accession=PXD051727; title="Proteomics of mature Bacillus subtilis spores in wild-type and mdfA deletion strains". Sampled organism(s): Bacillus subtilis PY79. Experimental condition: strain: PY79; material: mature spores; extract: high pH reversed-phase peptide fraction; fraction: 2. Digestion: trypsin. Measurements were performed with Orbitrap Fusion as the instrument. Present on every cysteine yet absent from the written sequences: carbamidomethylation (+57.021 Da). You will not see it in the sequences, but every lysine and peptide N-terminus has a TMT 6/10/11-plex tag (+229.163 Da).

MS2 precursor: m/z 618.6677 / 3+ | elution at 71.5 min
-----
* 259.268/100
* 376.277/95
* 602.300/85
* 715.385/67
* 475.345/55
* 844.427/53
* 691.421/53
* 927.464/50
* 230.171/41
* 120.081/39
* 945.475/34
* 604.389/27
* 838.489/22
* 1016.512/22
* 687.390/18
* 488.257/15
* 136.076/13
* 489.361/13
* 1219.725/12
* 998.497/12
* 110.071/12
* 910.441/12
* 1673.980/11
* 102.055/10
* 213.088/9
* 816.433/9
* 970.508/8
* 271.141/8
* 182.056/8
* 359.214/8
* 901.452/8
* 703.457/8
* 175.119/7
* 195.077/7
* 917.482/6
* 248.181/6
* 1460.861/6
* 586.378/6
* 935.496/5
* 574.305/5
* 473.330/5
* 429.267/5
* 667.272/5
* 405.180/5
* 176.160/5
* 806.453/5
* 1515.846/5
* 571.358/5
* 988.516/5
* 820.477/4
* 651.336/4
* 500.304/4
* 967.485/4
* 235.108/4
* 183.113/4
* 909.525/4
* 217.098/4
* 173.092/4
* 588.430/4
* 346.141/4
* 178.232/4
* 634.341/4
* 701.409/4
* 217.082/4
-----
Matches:
* EENLETAFSEVK	almost certain, 99%
Modified residues: only the fixed ones; Chemical formula: C76[13C]8H134N16[15N]2O28; Monoisotopic mass: 1852.9824 Da; Mass error: -0.6 ppm; Explained intensity: 70%; Cleavages seen: 11 of 11; Taxon: Bacillus subtilis; Observed mass: 1852.981 Da; Order taken from the database: none
Marked peaks: 102.055: E immonium, 120.081: F immonium, 173.092: int. TA, 217.082: int. SE, 217.098: int. FS-H2O, 230.171: cleaved tag, 235.108: int. FS, 359.214: b1, 376.277: y1, 475.345: y2, 488.257: b2, 574.305: a3, 586.378: y3-H2O, 602.300: b3, 604.389: y3, 687.390: a4, 691.421: y4, 715.385: b4, 816.433: a5, 820.477: y5-H2O, 838.489: y5, 844.427: b5, 909.525: y6, 917.482: a6, 927.464: b6-H2O, 945.475: b6, 988.516: a7, 998.497: b7-H2O, 1016.512: b7